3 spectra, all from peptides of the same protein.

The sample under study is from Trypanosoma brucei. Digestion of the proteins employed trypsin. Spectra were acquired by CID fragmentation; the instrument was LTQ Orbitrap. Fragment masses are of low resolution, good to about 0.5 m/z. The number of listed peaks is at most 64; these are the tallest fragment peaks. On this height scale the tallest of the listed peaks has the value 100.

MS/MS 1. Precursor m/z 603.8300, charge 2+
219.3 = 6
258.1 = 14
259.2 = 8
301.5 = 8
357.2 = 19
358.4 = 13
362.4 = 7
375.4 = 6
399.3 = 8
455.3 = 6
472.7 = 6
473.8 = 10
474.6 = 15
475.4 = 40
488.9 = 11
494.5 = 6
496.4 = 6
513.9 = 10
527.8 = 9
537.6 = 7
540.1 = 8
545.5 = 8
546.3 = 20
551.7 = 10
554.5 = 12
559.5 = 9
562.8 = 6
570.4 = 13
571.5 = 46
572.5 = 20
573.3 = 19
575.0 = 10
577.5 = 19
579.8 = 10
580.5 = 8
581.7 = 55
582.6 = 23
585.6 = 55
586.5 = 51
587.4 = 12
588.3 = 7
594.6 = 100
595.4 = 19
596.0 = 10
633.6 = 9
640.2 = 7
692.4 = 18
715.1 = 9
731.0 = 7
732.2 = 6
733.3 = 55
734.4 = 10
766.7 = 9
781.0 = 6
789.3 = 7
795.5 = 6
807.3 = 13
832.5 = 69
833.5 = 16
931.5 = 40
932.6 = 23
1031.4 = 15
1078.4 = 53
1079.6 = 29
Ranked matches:
  KFVVEEGGVSR - 0.99
Fragment ions:
258.1 → b2-18
357.2 → b3-18
375.4 → b3
475.4 → y5
540.1 → y10^2
594.6 → precursor-18^2
733.3 → y7
734.4 → y7 13C
789.3 → b7
832.5 → y8
833.5 → y8 13C
931.5 → y9
932.6 → y9 13C
1078.4 → y10
1079.6 → y10 13C

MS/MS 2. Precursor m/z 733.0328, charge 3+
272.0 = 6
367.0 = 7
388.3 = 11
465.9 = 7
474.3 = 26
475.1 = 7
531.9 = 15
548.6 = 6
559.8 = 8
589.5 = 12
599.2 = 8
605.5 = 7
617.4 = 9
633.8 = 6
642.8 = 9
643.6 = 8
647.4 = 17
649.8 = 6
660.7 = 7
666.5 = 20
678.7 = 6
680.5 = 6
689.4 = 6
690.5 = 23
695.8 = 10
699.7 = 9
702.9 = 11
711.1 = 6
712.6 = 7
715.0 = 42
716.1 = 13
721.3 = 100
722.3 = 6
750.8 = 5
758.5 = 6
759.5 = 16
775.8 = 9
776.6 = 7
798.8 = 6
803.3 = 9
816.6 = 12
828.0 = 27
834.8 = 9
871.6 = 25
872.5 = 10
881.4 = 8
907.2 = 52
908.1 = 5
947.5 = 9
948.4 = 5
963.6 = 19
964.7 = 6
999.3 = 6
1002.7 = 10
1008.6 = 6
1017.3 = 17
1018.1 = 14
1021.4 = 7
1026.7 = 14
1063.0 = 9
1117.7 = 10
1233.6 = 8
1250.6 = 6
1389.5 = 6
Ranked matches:
  EAALASHKPDDDGDKVQSSVK - 0.99
Fragment ions:
272.0 → b3
388.3 → y7^2
474.3 → y9^2
531.9 → y10^2
589.5 → y11^2
642.8 → y18^3
647.4 → y6
666.5 → y19^3
680.5 → b7
695.8 → y13^2
702.9 → b14-18^2
758.5 → y7-17
759.5 → y14^2
775.8 → b15^2
816.6 → b16-18^2
828.0 → y15^2
871.6 → y16^2
907.2 → y17^2
947.5 → y9
948.4 → y9 13C
963.6 → y18^2
999.3 → y19^2
1017.3 → b20-18^2
1250.6 → b12
1389.5 → y13

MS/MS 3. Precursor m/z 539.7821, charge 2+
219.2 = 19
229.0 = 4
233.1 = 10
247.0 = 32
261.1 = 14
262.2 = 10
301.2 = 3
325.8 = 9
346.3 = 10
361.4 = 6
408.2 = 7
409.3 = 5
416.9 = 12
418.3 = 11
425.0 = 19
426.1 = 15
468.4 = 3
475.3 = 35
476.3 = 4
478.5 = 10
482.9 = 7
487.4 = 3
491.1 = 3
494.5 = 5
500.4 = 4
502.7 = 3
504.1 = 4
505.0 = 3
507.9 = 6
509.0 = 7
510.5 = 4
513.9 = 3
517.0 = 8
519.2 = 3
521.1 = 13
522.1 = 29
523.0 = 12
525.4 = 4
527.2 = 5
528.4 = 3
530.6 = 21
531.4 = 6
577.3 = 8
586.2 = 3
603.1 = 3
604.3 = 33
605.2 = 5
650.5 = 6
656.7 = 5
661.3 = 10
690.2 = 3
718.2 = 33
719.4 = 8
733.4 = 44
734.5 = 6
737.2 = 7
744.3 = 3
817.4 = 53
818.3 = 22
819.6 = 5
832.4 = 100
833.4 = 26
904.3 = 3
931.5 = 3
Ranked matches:
  FVVEEGGVSR - 0.99
Fragment ions:
219.2 → a2
247.0 → b2
346.3 → b3
416.9 → y8^2
418.3 → y4
475.3 → y5 or b4
530.6 → precursor-18^2
604.3 → y6
605.2 → y6 13C
661.3 → b6
718.2 → b7
719.4 → b7 13C
733.4 → y7
734.5 → y7 13C
817.4 → b8
818.3 → b8 13C
832.4 → y8
833.4 → y8 13C
931.5 → y9

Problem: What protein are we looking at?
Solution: Uncharacterized protein (Tb11.01.5380, Q382F5).

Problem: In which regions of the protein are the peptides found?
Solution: KFVVEEGGVSR (90-100), FVVEEGGVSR (91-100), EAALASHKPDDDGDKVQSSVK (124-144).

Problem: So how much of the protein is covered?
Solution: The peptides include 32 of the 384 residues of the protein (8%).